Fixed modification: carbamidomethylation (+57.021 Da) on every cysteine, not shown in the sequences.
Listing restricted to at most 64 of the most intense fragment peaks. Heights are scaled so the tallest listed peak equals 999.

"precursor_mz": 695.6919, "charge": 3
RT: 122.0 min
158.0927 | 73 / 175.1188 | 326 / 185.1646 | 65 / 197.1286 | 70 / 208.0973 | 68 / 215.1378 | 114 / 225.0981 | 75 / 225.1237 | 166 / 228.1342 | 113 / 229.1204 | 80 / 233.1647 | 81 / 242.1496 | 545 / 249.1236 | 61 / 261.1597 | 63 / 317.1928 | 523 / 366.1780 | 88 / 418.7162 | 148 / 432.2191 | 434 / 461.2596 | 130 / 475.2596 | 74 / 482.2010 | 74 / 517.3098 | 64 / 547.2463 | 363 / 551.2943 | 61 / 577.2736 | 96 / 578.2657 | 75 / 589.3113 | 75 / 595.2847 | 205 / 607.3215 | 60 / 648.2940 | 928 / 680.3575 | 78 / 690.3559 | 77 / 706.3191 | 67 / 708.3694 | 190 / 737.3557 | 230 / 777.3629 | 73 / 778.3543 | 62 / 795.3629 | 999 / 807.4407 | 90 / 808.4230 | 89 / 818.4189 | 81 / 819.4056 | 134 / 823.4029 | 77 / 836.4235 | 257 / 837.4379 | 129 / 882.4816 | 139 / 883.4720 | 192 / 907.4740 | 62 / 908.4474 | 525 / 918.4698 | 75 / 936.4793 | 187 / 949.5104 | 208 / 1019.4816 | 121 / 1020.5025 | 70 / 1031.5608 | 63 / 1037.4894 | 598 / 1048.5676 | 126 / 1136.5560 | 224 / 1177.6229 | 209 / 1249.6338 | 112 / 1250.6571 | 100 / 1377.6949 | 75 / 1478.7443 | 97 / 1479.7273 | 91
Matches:
  LQLN[Deamidated]HTQLVELFTDDAAR	fairly confident, 95%
Mods: deamidation on N4
Theoretical neutral mass: 2084.0538 Da
Precursor error: +0.0 ppm
Intensity explained: 74%
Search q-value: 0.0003
Observed mass: 2084.054 Da
Stretches of unproven order: L1-Q2, L3-H5
Matched peaks:
* 795.3629 = y7
* 648.2940 = y6
* 1037.4894 = y9
* 242.1496 = b2
* 908.4474 = y8
* 317.1928 = y3
* 432.2191 = y4
* 547.2463 = y5
* 175.1188 = y1
* 836.4235 = b7
* 1136.5560 = y10
* 1177.6229 = b10
* 949.5104 = b8
* 708.3694 = b6
* 225.1237 = b2-NH3
* 418.7162 = b7 2+
* 819.4056 = b7-NH3
* 1048.5676 = b9
* 1019.4816 = y9-H2O
* 1249.6338 = y11
* 1478.7443 = y13
* 366.1780 = int(LN[Deamidated]H)
* 233.1647 = int(LF-CO)
* 818.4189 = b7-H2O
* 229.1204 = int(LN[Deamidated])
* 690.3559 = b6-H2O
* 1377.6949 = y12
* 589.3113 = b10 2+
* 482.2010 = int(N[Deamidated]HTQ)
* 475.2596 = b8 2+
* 158.0927 = y1-NH3
* 208.0973 = y4-NH3 2+
* 1031.5608 = b9-NH3
* 261.1597 = int(LF)
* 249.1236 = int(FT)
* 607.3215 = b5

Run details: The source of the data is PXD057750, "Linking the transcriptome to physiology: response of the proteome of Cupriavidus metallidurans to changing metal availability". Sample species: Cupriavidus metallidurans CH34. Digestion of the proteins employed trypsin. Acquired on Orbitrap Exploris 480 with HCD.